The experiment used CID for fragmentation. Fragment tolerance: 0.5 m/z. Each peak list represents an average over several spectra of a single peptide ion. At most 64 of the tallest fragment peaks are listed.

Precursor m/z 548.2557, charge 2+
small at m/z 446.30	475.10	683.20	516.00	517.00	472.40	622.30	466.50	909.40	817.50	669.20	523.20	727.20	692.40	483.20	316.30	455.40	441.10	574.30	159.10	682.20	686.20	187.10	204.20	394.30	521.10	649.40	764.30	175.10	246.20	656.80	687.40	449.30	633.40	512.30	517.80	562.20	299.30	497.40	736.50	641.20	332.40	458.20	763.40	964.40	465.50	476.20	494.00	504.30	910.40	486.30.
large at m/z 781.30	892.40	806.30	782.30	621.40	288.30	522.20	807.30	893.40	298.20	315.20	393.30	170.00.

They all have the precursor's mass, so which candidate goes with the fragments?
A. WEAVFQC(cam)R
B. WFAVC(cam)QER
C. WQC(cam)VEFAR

C fits best.

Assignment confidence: 99%
Identified fragments:
  175.10 y1
  246.20 y2
  298.20 b2-NH3
  315.20 b2
  393.30 y3
  394.30 y3 iso1
  446.30 y7-H2O²⁺
  458.20 b3-NH3
  475.10 b3
  476.20 b3 iso1
  504.30 y4-H2O
  522.20 y4
  523.20 y4 iso1
  574.30 b4
  621.40 y5
  622.30 y5 iso1
  686.20 b5-NH3
  763.40 y6-H2O
  764.30 y6-NH3
  781.30 y6
  782.30 y6 iso1
  892.40 y7-NH3
  893.40 y7-NH3 iso1
  909.40 y7
  910.40 y7 iso1